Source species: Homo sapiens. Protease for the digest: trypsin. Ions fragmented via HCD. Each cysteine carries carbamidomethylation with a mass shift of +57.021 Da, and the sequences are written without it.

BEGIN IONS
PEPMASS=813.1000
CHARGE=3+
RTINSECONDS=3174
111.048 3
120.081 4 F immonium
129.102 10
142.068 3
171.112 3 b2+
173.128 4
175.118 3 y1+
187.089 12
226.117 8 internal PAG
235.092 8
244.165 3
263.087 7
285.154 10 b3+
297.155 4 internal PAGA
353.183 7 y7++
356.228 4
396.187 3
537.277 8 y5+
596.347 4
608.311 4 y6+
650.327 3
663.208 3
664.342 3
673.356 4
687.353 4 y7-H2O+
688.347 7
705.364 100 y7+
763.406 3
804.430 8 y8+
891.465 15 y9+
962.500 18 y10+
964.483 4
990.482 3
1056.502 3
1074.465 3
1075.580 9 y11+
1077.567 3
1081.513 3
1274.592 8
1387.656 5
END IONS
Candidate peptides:
  LGNVNTLGLDHNLLASVPAGAFSR with an M+1 precursor	75%
  LGNVN[+0.9840]TLGLDHNLLASVPAGAFSR	5%
  LGNVNTLGLDHN[+0.9840]LLASVPAGAFSR	5%
From protein: Leucine-rich repeat and fibronectin type-III domain-containing protein 3 (LRFN3, Q9BTN0) | Protein positions: 179-202 | Observed mass: 2436.278 Da (M+1 peak)